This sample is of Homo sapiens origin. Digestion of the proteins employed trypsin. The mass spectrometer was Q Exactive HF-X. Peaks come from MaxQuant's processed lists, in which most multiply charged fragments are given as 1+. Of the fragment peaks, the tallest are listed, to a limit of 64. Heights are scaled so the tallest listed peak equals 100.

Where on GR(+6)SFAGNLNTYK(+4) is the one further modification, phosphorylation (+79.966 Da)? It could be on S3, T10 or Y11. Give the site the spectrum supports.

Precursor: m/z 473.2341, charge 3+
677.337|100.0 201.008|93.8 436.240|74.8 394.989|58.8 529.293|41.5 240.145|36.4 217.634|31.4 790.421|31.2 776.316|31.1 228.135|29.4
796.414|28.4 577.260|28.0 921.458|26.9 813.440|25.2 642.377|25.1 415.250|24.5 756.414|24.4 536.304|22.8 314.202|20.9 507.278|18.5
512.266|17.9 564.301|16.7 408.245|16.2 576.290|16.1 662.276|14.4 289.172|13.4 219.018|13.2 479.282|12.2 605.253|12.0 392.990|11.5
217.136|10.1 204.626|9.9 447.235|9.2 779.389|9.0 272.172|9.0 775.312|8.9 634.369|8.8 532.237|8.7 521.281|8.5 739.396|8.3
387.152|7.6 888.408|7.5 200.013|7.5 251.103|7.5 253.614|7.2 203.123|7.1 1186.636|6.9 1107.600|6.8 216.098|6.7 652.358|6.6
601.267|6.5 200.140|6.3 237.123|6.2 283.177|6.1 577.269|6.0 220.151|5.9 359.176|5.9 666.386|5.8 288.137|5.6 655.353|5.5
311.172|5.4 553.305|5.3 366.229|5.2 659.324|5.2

A modification at S3 accounts for y4 at 529.293, b7 at 776.316 and y7 at 813.440, whereas one at T10 does not. The observation of y4 at 529.293, b7 at 776.316 and y7 at 813.440 is consistent with S3 and inconsistent with Y11. The site turns out to be S3: GR(+6)S(ph)FAGNLNTYK(+4).

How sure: 0.99
Fragment assignments: 314.202: y2; 415.250: y3; 529.293: y4; 642.377: y5; 756.414: y6; 813.440: y7; 220.151: b2; 387.152: b3; 605.253: b5; 662.276: b6; 776.316: b7; 512.266: y4-NH3; 739.396: y6-NH3; 796.414: y7-NH3; 203.123: b2-NH3; 289.172: b3-H3PO4; 436.240: b4-H3PO4; 507.278: b5-H3PO4; 564.301: b6-H3PO4; 577.260: a5